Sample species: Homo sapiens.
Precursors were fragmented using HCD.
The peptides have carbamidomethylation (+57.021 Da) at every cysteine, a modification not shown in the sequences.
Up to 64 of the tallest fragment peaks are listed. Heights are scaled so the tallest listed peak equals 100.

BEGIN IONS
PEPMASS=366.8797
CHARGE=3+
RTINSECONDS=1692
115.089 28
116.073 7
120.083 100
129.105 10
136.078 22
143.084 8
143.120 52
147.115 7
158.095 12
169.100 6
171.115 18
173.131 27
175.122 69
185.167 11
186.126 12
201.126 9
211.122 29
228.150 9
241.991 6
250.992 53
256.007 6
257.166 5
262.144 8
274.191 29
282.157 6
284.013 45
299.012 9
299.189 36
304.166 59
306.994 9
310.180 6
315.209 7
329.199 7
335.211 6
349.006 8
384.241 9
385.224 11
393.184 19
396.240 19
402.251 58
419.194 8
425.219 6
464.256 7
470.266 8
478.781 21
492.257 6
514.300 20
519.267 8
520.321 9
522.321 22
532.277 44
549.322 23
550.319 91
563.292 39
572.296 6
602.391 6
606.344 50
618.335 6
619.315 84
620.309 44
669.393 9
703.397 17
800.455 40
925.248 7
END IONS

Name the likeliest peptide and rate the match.
AARPPGFQVR
Chance of being right: 0.99
Competing matches: -

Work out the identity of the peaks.
a2 115.089 | imm(F) 120.083 | b2 143.084 | y1-NH3 158.095 | y1 175.122 | AR internal 228.150 | y2-NH3 257.166 | y2 274.191 | b3-NH3 282.157 | b3 299.189 | y3-H2O 384.241 | y3-NH3 385.224 | b4 396.240 | y3 402.251 | y8-NH3(2+) 470.266 | y8(2+) 478.781 | y9(2+) 514.300 | a6 522.321 | y4 549.322 | b6 550.319 | y5 606.344 | y6 703.397 | y7 800.455

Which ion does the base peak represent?
Peak m/z 120.083 -> imm(F): the immonium ion of phenylalanine.